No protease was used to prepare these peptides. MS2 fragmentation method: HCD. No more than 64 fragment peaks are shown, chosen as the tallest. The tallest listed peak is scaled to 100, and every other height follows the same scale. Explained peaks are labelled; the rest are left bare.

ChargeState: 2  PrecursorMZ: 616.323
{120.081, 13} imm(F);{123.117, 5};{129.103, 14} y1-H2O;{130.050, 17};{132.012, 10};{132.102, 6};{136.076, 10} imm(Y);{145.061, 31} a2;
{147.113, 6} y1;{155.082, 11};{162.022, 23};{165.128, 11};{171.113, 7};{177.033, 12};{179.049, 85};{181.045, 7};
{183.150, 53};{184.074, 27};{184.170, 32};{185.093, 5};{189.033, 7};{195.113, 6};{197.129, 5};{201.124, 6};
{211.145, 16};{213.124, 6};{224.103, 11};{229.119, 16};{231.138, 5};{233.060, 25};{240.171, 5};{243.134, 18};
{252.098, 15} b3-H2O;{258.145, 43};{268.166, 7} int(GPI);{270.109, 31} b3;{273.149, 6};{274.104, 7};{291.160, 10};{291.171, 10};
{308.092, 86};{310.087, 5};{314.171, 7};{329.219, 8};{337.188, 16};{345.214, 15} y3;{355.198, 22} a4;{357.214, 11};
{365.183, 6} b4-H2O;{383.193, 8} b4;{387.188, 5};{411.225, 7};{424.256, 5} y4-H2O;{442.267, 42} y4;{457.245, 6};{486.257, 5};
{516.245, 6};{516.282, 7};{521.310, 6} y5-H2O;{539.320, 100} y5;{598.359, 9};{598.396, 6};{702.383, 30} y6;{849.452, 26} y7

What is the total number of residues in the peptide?
It contains 11 residues.

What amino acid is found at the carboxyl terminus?
Residue: lysine (K).

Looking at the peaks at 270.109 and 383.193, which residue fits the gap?
The observed gap, 113.084, agrees with the residue mass of leucine or isoleucine (L/I), 113.084.

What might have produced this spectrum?
1. DGPIFYPPPTK [firm, 99%]

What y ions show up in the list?
y1, y3, y4, y5, y6 and y7.

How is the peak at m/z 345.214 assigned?
m/z 345.214 is due to y3, that is, the last 3 residues (PTK), charge 1+.

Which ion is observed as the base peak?
m/z 539.320, ion y5, the last 5 residues (PPPTK), charge 1+.

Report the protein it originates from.
Ribonuclease T2-B (Rnaset2b, C0HKG6), residues 246 to 256; number of other genes with the same peptide: 1.